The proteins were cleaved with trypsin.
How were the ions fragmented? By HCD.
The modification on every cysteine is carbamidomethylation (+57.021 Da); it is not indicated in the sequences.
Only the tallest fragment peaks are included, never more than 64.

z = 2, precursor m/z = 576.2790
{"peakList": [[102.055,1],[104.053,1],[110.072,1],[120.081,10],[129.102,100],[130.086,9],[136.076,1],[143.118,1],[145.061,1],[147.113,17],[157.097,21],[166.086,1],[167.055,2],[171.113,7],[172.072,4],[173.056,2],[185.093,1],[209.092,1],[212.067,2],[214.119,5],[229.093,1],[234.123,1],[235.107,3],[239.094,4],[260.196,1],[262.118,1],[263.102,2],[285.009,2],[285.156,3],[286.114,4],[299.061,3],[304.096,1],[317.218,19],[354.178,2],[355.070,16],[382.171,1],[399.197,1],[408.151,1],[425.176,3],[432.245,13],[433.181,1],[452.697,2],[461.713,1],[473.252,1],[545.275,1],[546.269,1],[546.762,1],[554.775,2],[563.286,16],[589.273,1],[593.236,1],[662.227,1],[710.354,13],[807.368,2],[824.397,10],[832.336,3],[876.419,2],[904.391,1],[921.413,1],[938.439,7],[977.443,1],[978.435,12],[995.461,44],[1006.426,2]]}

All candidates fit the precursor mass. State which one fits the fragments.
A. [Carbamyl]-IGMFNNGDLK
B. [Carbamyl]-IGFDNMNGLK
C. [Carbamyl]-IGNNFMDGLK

Select C ([Carbamyl]-IGNNFMDGLK). In terms of matched b and y ions, the counts are 7 for A, 7 for B and 12 for C.

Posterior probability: 99%
Assignments:
129.10 a1
995.46 y9
157.10 b1
317.22 y3
147.11 y1
563.29 y5
432.25 y4
710.35 y6
978.44 y9-NH3
120.08 immonium F
824.40 y7
130.09 y1-NH3
171.11 internal GL
938.44 y8
214.12 b2
286.11 internal GNN
172.07 internal GN
425.18 b4-NH3
807.37 y7-NH3
173.06 internal DG
433.18 internal GNNF
977.44 y9-H2O
921.41 y8-NH3
262.12 internal NF
143.12 internal GL-CO
229.09 internal NN
145.06 internal DG-CO
589.27 b5
104.05 immonium M
260.20 y2
545.28 y5-H2O
234.12 internal NF-CO
304.10 internal MDG